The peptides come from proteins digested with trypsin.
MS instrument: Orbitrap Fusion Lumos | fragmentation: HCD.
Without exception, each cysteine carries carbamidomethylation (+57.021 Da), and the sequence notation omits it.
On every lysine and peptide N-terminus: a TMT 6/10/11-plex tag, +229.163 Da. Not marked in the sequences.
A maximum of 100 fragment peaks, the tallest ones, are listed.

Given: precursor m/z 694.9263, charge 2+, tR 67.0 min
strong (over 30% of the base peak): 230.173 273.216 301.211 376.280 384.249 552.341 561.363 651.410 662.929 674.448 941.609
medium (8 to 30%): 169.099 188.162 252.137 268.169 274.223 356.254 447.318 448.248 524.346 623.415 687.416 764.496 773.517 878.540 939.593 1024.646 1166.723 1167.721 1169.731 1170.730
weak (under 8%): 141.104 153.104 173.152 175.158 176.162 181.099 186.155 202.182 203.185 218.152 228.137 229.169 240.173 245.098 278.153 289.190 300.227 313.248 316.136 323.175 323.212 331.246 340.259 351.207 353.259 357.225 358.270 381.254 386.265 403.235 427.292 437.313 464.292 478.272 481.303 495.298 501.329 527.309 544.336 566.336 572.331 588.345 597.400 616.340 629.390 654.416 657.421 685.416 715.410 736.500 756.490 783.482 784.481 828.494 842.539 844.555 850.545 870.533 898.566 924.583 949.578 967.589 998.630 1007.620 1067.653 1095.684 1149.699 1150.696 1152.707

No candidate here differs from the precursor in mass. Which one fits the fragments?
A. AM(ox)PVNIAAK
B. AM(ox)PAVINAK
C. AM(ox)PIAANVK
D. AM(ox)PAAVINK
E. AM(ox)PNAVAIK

Candidate B.

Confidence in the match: 0.99
Explained peaks: 230.173 is whole tag, 268.169 is PAV internal, 273.216 is a1, 301.211 is b1, 316.136 is M(ox)PA internal, 358.270 is y1-H2O, 376.280 is y1, 381.254 is PAVI internal, 384.249 is b2-CH4SO, 447.318 is y2, 448.248 is b2, 481.303 is b3-CH4SO, 495.298 is PAVIN internal, 544.336 is y3-NH3, 552.341 is b4-CH4SO, 561.363 is y3, 566.336 is PAVINA internal, 588.345 is a4, 616.340 is b4, 651.410 is b5-CH4SO, 657.421 is y4-NH3, 662.929 is precursor-CH4SO²⁺, 674.448 is y4, 687.416 is a5, 715.410 is b5, 756.490 is y5-NH3, 764.496 is b6-CH4SO, 773.517 is y5, 828.494 is b6, 844.555 is y6, 878.540 is b7-CH4SO, 924.583 is y7-NH3, 941.609 is y7, 949.578 is b8-CH4SO, 1024.646 is y8-CH4SO